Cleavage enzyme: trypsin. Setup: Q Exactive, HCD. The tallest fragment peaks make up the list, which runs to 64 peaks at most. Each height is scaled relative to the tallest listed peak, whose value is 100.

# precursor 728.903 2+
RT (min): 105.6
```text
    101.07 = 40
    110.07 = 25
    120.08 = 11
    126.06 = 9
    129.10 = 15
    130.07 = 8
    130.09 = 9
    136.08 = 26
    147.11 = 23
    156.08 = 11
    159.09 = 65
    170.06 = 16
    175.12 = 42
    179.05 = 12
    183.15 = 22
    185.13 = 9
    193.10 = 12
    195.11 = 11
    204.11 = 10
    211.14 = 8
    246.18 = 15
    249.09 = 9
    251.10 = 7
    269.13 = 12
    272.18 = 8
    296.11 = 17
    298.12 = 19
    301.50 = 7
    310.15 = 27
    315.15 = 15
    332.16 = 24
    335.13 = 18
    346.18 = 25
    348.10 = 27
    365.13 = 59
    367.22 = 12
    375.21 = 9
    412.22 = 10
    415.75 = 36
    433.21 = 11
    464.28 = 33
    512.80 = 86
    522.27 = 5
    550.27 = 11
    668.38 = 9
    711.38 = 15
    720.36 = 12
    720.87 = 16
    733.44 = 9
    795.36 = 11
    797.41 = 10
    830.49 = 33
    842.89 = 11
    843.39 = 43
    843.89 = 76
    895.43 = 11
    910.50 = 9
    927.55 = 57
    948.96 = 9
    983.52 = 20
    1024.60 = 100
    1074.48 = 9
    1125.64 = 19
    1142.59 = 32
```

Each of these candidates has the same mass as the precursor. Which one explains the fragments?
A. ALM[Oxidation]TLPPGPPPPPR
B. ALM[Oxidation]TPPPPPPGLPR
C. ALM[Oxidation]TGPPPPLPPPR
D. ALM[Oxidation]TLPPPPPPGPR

The answer is ALM[Oxidation]TPPPPPPGLPR, option B. The counts of b and y ions that match are 9 for A, 13 for B, 8 for C and 8 for D.

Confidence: confident, 99%
Explained peaks: y1 +R 175.12, y7 733.44, y7 2+ 367.22, y8 +P 830.49, y8 2+ 415.75, y9 +P 927.55, y9 2+ 464.28, y10 +P 1024.60, y10 2+ 512.80, y11 +T 1125.64, b2 +AL 185.13, b3 +M[Oxidation] 332.16, b4 +T 433.21
Likely co-fragmented peptide: WQTMIEAHVDVK/2 at m/z 728.87, with y1 147.11, y2 246.18, b2 315.15, y6 668.38, y7 797.41, y8 910.50, y10 1142.59